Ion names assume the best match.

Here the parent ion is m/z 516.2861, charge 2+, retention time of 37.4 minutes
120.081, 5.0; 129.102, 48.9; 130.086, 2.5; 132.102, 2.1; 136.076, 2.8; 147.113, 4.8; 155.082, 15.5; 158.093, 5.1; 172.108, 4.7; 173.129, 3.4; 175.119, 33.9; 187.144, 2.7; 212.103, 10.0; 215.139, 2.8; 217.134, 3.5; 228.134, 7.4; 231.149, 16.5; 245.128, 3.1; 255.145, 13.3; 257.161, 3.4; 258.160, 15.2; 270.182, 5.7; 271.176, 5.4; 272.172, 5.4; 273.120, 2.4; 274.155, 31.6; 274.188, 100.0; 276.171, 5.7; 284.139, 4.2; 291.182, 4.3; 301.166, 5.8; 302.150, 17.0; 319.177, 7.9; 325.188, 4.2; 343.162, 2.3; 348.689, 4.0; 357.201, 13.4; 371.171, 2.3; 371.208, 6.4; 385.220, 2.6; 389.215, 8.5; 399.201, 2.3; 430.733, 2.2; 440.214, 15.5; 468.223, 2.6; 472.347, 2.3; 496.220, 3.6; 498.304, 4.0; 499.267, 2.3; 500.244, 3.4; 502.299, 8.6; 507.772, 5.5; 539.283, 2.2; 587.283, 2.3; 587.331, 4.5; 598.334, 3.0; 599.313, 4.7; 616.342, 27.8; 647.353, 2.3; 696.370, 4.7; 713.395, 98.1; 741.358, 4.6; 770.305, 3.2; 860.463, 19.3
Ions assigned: y1 +R = 175.119 | y2 +V = 274.188 | y3 +D = 389.215 | y4 +I = 502.299 | y5 +N = 616.342 | y6 +P = 713.395 | y6++ = 357.201 | y7 +F = 860.463 | y7++ = 430.733 | b1 +[Carbamyl]-K = 172.108 | b2 +F = 319.177 | y1-NH3 = 158.093 | y2-NH3 = 257.161 | y3-H2O = 371.208 | y5-H2O = 598.334 | y5-NH3 = 599.313 | y6-NH3 = 696.370 | y6-NH3++ = 348.689 | b2-H2O = 301.166 | b2-NH3 = 302.150 | b3-NH3 = 399.201 | b6-NH3 = 741.358 | a2 = 291.182 | prec-NH3++ = 507.772 | internal PN = 212.103 | internal FP-CO = 217.134 | internal NI = 228.134 | internal FP = 245.128 | internal PNI = 325.188 | internal NID = 343.162 | internal PNID = 440.214 | internal PNIDV = 539.283 | imm. F = 120.081
Proposed peptides:
1. [Carbamyl]-KFPNIDVR | confident
Mods: carbamylation on the N-terminus
Monoisotopic mass: 1030.5560 Da
Precursor error: +1.6 ppm
Taxon: Homo sapiens
Order not shown by the fragments: none

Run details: Source organism: Homo sapiens. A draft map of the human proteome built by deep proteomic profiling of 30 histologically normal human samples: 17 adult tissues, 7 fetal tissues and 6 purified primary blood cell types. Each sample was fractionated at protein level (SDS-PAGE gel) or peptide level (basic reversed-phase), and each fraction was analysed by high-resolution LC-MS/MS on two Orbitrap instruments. Sample details: clinical group: histologically normal; time: adult; material: monocytes; extract: basic reversed-phase peptide fractionation; method: basic reversed-phase fractionation, LTQ Orbitrap Elite; fraction: 10. Digestion of the proteins employed trypsin. Fragment ions were generated by HCD.